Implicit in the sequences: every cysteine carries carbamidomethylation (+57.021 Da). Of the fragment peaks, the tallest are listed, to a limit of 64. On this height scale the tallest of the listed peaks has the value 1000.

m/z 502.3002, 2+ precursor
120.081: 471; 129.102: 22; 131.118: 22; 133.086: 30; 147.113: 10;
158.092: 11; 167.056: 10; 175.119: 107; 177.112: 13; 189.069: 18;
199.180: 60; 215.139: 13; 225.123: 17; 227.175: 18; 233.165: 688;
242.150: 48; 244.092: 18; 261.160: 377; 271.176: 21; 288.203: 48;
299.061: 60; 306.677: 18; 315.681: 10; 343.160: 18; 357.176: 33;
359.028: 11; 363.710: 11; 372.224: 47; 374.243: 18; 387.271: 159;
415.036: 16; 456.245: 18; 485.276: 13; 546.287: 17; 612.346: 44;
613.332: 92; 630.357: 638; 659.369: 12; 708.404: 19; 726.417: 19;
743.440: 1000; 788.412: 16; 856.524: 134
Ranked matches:
1) FLIQN(+0.98)VLR | 90%
2) FLIQ(+0.98)NVLR | 5%
The peaks do not settle the modification site.
Formula: C47H78N12O12
Precursor error: -0.4 ppm
Matched intensity: 92%
Source protein: Isoleucine--tRNA ligase, cytoplasmic (IARS1, P41252)
Location: 662-669
Species: Homo sapiens
Observed mass: 1002.586 Da
Residues the ladder does not order: Q4-N5
Explained peaks, assuming the first: 120.081 = imm F | 158.092 = y1-NH3+ | 175.119 = y1+ | 199.180 = LI-CO internal | 227.175 = LI internal | 233.165 = a2+ | 242.150 = IQ internal | 244.092 = QN(+0.98) internal | 261.160 = b2+ | 271.176 = y2-NH3+ | 288.203 = y2+ | 315.681 = y5++ | 343.160 = QN(+0.98)V internal | 357.176 = IQN(+0.98) internal | 363.710 = y6-NH3++ | 372.224 = y6++ | 374.243 = b3+ | 387.271 = y3+ | 456.245 = IQN(+0.98)V internal | 485.276 = b4-NH3+ | 613.332 = y5-NH3+ | 630.357 = y5+ | 726.417 = y6-NH3+ | 743.440 = y6+ | 856.524 = y7+

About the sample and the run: Biological source: Homo sapiens. The peptides result from digestion with trypsin. Which fragmentation method? HCD.